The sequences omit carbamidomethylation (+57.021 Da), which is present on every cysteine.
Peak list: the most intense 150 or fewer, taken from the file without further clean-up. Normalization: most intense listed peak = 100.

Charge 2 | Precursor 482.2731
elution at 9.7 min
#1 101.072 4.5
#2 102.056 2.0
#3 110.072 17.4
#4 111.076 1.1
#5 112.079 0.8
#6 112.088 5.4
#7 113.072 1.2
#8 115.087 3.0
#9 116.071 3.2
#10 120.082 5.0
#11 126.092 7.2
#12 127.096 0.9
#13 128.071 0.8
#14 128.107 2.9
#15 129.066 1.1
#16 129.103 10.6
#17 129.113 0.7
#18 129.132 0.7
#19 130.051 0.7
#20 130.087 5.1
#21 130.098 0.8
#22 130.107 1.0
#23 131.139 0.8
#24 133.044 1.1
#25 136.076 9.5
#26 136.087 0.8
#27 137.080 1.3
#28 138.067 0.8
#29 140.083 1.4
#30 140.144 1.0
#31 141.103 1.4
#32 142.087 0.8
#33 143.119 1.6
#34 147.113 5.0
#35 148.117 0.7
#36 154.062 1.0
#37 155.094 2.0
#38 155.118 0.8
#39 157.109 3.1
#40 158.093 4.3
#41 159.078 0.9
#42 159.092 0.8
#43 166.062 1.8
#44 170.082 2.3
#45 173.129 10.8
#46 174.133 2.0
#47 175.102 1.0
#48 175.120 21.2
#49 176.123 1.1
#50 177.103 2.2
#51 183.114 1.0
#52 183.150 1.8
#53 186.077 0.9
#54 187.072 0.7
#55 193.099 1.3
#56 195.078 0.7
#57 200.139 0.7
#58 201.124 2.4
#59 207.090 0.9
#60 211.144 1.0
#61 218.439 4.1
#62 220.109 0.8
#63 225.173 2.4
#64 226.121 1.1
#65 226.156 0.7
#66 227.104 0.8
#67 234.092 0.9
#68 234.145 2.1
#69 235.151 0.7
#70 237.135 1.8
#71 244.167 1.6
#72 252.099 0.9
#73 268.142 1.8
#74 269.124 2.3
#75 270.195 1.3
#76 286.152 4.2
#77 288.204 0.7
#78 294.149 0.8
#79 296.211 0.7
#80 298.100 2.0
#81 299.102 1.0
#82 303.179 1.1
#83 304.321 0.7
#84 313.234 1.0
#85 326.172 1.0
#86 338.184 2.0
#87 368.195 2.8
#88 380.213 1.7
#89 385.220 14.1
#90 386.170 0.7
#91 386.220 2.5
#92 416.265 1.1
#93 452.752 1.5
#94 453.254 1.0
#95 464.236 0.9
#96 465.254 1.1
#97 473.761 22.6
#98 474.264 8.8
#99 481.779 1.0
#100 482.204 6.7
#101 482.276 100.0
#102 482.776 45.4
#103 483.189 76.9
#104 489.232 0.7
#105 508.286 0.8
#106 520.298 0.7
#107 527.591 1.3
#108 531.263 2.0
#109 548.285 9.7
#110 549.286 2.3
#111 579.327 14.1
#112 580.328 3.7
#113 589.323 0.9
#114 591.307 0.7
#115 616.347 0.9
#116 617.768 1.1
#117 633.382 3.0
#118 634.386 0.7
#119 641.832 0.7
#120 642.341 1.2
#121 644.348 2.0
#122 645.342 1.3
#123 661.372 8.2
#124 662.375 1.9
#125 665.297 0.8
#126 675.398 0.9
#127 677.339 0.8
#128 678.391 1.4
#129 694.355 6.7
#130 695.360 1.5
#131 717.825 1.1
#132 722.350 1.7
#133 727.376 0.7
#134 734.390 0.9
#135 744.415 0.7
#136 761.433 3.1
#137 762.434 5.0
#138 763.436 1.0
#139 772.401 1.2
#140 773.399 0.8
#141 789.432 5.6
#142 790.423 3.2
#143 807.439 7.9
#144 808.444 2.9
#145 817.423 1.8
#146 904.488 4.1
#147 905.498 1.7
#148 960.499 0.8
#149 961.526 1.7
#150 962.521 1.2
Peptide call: RLDYIQR
Match probability: 50%
Not ruled out: RLDYLQR (prob. 50%)
Mass alone cannot separate the I and L versions.
Observed mass: 962.532 Da
Annotated peaks for the first candidate: 482.276 -> precursor++, 482.776 -> precursor++ 13C, 473.761 -> precursor-NH3++, 175.120 -> y1+, 579.327 -> y4+, 385.220 -> b3+, 548.285 -> b4+, 136.076 -> imm(Y), 474.264 -> precursor-NH3++ 13C, 661.372 -> b5+, 807.439 -> y6+, 694.355 -> y5+, 789.432 -> b6+, 112.088 -> imm(R-NH3), 101.072 -> imm(Q), 158.093 -> y1-NH3+, 286.152 -> y2-NH3+, 580.328 -> y4+ 13C, 790.423 -> b6+ 13C, 157.109 -> y1-H2O+, 761.433 -> a6+, 633.382 -> a5+, 808.444 -> y6+ 13C, 368.195 -> b3-NH3+, 386.220 -> b3+ 13C, 549.286 -> b4+ 13C, 644.348 -> b5-NH3+, 531.263 -> b4-NH3+, 662.375 -> b5+ 13C, 695.360 -> y5+ 13C, 645.342 -> b5-NH3+ 13C, 270.195 -> b2+, 137.080 -> imm(Y) 13C, 772.401 -> b6-NH3+, 416.265 -> y3+, 176.123 -> y1+ 13C, 303.179 -> y2+, 773.399 -> b6-NH3+ 13C, 634.386 -> a5+ 13C, 129.113 -> a1+, 520.298 -> a4+

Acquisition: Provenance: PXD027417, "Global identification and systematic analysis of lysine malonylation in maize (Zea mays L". Source organism: Zea mays. Sample details: strain: Qingnong-11; material: young leaves; time: four-leaf stage; setting: greenhouse, 25 °C; extract: anti-malonyllysine antibody enrichment of tryptic peptides. The peptides result from digestion with trypsin. Tandem mass spectra were obtained on Q Exactive Plus by means of HCD fragmentation.